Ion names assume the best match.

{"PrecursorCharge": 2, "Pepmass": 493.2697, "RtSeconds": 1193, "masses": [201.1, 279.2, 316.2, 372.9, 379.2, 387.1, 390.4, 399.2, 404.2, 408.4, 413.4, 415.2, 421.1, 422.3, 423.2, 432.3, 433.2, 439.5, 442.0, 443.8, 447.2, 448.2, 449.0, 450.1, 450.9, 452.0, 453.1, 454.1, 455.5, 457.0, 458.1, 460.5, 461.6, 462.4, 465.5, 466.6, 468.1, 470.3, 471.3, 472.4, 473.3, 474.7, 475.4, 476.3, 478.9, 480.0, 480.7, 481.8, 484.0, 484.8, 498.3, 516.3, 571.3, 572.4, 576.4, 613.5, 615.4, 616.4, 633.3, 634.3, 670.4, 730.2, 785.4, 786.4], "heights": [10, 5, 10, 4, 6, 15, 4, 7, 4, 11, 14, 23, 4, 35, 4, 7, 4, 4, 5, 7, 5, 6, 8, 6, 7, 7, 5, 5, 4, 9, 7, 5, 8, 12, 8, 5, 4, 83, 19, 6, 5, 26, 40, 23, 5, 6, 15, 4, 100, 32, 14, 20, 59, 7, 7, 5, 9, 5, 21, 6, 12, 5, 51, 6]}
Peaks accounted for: 470.3: y4, 571.3: y5, 670.4: y6, 785.4: y7, 201.1: b2, 316.2: b3, 415.2: b4, 516.3: b5, 498.3: b5-H2O, 484.0: p-H2O^2, 471.3: y4+i, 572.4: y5+i, 786.4: y7+i
Interpretation: VTDVTPPTR, 99%
Formula: C42H72N12O15
Mass error: +0.8 ppm
Explained intensity: 47%
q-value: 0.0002
Neutral mass: 984.525 Da
Order not shown by the fragments: V1-T2, P6-R9

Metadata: Sample from Haloferax volcanii. Peptides were produced with trypsin as the protease. The fragmentation method was CID, and the measurements were made on LTQ Orbitrap Velos. Fragment m/z values are accurate only to about 0.5.